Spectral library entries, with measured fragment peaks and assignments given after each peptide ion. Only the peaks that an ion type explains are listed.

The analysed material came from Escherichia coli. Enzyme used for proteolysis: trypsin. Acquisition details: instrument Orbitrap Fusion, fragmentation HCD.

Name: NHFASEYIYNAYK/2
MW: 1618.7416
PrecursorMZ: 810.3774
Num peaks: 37
136.075 205 Y immonium
147.112 100 y1
224.114 104 a2
235.082 527 b2-17
252.109 999 b2
257.139 26 HF-28 internal
278.113 69 YN internal
285.134 47 HF internal
292.165 23 y2-18
310.176 164 y2
349.150 70 YNA internal
380.145 26 SEY internal
381.167 53 b3-18
381.213 86 y3
382.150 96 b3-17
399.177 309 b3
453.188 53 b4-17
470.214 81 b4
478.229 28 y4-17
495.255 109 y4
658.318 124 y5
686.288 35 b6
771.402 34 y6
832.328 22 b7-17
849.351 67 b7
934.463 53 y7
945.412 22 b8-17
962.433 63 b8
1063.504 32 y8
1150.538 74 y9
1151.541 75 y9 isotope
1221.575 137 y10
1222.578 149 y10 isotope
1368.643 106 y11
1369.645 140 y11 isotope
1370.648 154 y11 2nd isotope
1371.651 155 y11 3rd isotope
Reliability: 99%

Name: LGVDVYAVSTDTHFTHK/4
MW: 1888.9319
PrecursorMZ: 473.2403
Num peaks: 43
159.112 134 VS-28 internal
161.092 169 ST-28 internal
171.076 139 ST-18 internal
171.112 359 b2
187.107 373 VS internal
189.086 196 ST internal
207.112 181 YA-28 internal
215.102 207 VD internal
217.081 98 TD internal
235.107 241 YA internal
239.113 182 TH internal
263.139 94 VY internal
266.161 164 y2-18
270.180 133 b3
272.124 470 GVD internal
284.171 302 y2
286.103 114 STD-18 internal
304.113 97 STD internal
334.176 131 VYA internal
371.191 305 GVDV internal
378.165 160 DVY internal
385.208 975 b4
385.700 133 y6^2
443.213 161 y7^2
449.202 112 DVYA internal
456.281 352 a5
484.276 542 b5
484.732 112 y8-18^2
493.738 220 y8^2
514.275 90 y4-18
528.248 261 y9-18^2
532.286 260 y4
537.253 999 y9^2
586.787 247 y10^2
587.289 257 y10^2 isotope
622.308 225 y11^2
647.339 222 b6
669.345 223 y5
718.377 181 b7
770.393 228 y6
885.420 219 y7
986.467 147 y8
1073.497 309 y9
Reliability: 99%

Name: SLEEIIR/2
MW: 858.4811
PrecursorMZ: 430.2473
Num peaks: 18
102.055 24 E immonium
158.092 17 y1-17
173.128 999 a2
175.119 185 y1
201.123 197 b2
215.139 49 LE-28 internal
243.134 30 LE internal
259.092 31 EE internal
271.176 42 y2-17
288.203 73 y2
330.166 15 b3
354.166 15 LEE-18 internal
372.176 22 LEE internal
401.287 102 y3
512.318 15 y4-18
530.329 205 y4
641.361 68 y5-18
659.372 579 y5
Reliability: 99%

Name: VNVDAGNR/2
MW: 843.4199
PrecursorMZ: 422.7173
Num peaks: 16
158.092 94 y1-17
175.118 354 y1
186.123 263 a2
187.107 75 VD-28 internal
197.091 258 b2-17
214.118 999 b2
215.102 42 VD internal
296.160 66 b3-17
313.186 53 b3
346.183 206 y3
411.186 42 b4-17
417.220 985 y4
532.246 757 y5
631.315 581 y6
728.332 119 y7-17
745.358 344 y7
Reliability: 99%

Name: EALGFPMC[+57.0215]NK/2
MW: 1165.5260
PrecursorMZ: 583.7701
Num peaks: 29
120.081 280 F immonium
129.102 48 y1-18
147.112 24 y1
157.133 31 AL-28 internal
171.113 46 LG internal
173.092 201 a2
177.102 63 GF-28 internal
183.076 139 b2-18
185.128 29 AL internal
201.087 370 b2
205.097 58 GF internal
261.156 57 y2
296.160 260 b3-18
314.171 36 b3
318.181 27 LGF internal
325.143 85 y5^2
353.181 308 b4-18
371.192 44 b4
389.131 61 PMC[+57.0215] internal
398.677 39 y6^2
404.159 29 y3-17
421.186 152 y3
503.173 33 PMC[+57.0215]N internal
552.226 55 y4
632.256 40 y5-17
649.278 999 y5
796.346 96 y6
853.367 303 y7
966.450 90 y8
Reliability: 99%